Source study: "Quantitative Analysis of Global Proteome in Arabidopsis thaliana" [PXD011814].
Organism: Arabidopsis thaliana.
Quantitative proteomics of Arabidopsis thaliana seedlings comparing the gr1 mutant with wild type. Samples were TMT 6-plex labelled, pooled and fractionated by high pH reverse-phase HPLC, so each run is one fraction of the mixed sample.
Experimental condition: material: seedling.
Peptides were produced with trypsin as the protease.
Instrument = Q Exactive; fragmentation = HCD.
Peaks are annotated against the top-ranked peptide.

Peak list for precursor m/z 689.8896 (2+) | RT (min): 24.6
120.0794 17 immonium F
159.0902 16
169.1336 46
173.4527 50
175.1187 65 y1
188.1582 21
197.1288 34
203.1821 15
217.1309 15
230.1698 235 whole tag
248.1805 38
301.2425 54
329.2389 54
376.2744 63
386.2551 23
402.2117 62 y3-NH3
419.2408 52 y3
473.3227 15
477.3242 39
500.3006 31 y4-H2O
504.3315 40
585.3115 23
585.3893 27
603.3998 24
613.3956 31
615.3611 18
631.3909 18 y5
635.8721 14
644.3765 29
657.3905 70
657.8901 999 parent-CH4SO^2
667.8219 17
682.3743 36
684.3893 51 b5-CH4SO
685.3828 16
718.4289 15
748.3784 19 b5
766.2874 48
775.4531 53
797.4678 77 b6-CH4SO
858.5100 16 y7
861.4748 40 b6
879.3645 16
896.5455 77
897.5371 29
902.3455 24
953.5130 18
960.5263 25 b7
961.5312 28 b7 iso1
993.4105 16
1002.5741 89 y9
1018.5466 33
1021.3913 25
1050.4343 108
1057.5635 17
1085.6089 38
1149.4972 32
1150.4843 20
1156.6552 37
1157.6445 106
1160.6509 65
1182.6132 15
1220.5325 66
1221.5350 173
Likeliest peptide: [+229.1629]-M[+15.9949]GSQVLVPFR
Chance of being right: 90%
Modified residues: a TMT 6/10/11-plex tag on the N-terminus and oxidation on M1
Calculated monoisotopic mass: 1377.7641 Da
Precursor mass error: +0.4 ppm
Bonds covered: 6 of 9
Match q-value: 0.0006
Source protein: NADH dehydrogenase [ubiquinone] 1 alpha subcomplex subunit 9, mitochondrial (At2g20360, Q9SK66)
Precursor neutral mass: 1377.765 Da